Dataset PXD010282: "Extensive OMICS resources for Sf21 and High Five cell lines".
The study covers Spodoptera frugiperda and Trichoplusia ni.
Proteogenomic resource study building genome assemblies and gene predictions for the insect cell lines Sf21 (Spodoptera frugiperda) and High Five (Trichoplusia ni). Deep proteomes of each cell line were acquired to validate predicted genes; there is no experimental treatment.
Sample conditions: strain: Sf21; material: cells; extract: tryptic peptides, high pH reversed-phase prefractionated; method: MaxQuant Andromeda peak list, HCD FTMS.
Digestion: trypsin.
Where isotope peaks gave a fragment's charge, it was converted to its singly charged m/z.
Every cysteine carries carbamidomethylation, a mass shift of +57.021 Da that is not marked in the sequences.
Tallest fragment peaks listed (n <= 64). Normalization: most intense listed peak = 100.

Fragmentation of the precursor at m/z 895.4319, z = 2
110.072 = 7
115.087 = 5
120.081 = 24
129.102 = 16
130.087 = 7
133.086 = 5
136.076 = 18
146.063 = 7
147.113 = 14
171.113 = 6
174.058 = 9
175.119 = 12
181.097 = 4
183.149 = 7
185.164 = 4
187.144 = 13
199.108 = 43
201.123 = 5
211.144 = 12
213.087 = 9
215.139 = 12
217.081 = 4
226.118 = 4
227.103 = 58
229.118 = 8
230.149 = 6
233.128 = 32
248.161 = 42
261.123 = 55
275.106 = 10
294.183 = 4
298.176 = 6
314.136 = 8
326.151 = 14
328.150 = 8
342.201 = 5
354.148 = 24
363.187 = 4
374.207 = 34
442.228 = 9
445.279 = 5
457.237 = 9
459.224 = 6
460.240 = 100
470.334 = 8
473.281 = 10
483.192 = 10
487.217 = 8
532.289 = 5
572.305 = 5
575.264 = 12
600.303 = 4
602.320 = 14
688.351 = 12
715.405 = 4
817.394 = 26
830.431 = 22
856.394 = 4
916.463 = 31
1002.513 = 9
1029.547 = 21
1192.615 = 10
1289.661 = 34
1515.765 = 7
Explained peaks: 129.102 = y1-H2O | 130.087 = y1-NH3 | 136.076 = imm. Y | 146.063 = a1 | 147.113 = y1 | 171.113 = internal-TP-CO | 174.058 = b1 | 181.097 = internal-TP-H2O | 199.108 = internal-TP | 201.123 = internal-VE-CO | 213.087 = internal-DP | 217.081 = internal-DT | 227.103 = internal-PE | 229.118 = internal-VE | 230.149 = y2-H2O | 233.128 = internal-PY-CO | 248.161 = y2 | 261.123 = internal-PY | 275.106 = b2 | 314.136 = internal-PDT | 328.150 = internal-TPE | 342.201 = internal-IVE | 354.148 = b3-H2O | 363.187 = y3 | 374.207 = internal-PYI | 442.228 = y4-H2O | 460.240 = y4 | 483.192 = b4-H2O | 487.217 = internal-PEPY | 575.264 = y5 | 600.303 = internal-PEPYI | 602.320 = internal-PYIVE | 688.351 = y6 | 715.405 = internal-PYIVEL | 817.394 = y7 | 856.394 = b7-H2O | 916.463 = y8 | 1029.547 = y9 | 1192.615 = y10 | 1289.661 = y11 | 1515.765 = y13
Ranked matches: {"(ac)-MTPEPYIVELDPDTK": "high, 99%"}
Modified residues: acetylation on the N-terminus
Calculated monoisotopic mass: 1788.8492 Da
Error: +0.0 ppm
Matched intensity: 78%
Backbone bonds with an ion: 13 of 14
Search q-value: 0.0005
Source protein: EKC/KEOPS complex subunit Tprkb (LOC118264500, A0A9R0EGM5)
Species: Spodoptera frugiperda
Observed mass: 1788.849 Da
Order not fixed by the main ion series: P3-E4